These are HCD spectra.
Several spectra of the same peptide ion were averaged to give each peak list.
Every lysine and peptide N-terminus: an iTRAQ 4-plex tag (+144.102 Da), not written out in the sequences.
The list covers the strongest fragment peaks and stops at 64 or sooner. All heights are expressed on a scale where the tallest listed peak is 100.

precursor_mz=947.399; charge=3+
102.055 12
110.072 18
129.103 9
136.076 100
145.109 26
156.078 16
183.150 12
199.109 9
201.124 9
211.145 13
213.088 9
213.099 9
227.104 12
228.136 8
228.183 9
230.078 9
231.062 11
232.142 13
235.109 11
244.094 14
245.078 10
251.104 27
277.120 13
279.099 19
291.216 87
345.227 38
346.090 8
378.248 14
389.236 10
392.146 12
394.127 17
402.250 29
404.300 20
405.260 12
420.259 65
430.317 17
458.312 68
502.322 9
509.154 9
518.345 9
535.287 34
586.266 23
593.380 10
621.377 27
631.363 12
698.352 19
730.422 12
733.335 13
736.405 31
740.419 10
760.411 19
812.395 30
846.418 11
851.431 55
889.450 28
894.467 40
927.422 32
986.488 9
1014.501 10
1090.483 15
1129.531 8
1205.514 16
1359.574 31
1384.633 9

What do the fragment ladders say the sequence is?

The neutral mass is 2839.175 Da for the 3+ precursor at m/z 947.399.

y series, read from the C-terminus, starting from water plus a proton (19.018):
y1 291.216: +272.198 = K(+144.10)
y2 420.259: +129.043 = E
y3 535.287: +115.028 = D
y4 698.352: +163.065 = Y
y5 812.395: +114.043 = N
y6 927.422: +115.027 = D
y7 1090.483: +163.061 = Y
y8 1205.514: +115.031 = D
Step from the last y ion to MH+: 1634.67 = a stretch that the mass alone does not identify

b series, reading in from the N-terminus, initial value a proton (1.007):
b1 232.142: +231.135 = S with the terminal +144.10
b2 345.227: +113.085 = L/I
b3 458.312: +113.085 = L/I
b4 621.377: +163.065 = Y
b5 736.405: +115.028 = D
b6 851.431: +115.026 = D
b7 1014.501: +163.070 = Y
b8 1129.531: +115.030 = D
b10 1359.574: +230.043 = perhaps D + D

Joining the ladders at b 1359.574 and y 1205.514: 276.10 = a gap, perhaps E + F

Partial sequence: SLLYDDYD<gap 230.043><gap 276.10>DYDNYDEK. I and L are not distinguished.

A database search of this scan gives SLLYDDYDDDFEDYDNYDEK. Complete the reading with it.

230.043 Da is DD, whose residues add up to 230.054.
276.10 Da is FE, whose residues add up to 276.111.
Total: 2839.175 Da calculated, 2839.175 Da from the precursor.

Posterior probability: 99%
Annotation:
  102.055 Imm-E
  136.076 Imm-Y
  145.109 whole tag
  230.078 internal DN
  231.062 internal DD
  232.142 b1
  245.078 internal ED
  251.104 internal YD-CO
  277.120 internal FE
  279.099 internal YD
  291.216 y1
  345.227 b2
  346.090 internal DDD
  392.146 internal DFE
  394.127 internal YDD
  402.250 y2-H2O
  420.259 y2
  430.317 a3
  458.312 b3
  509.154 internal DDYD
  535.287 y3
  593.380 a4
  621.377 b4
  698.352 y4
  736.405 b5
  812.395 y5
  851.431 b6
  927.422 y6
  986.488 a7
  1014.501 b7
  1090.483 y7
  1129.531 b8
  1205.514 y8
  1359.574 b10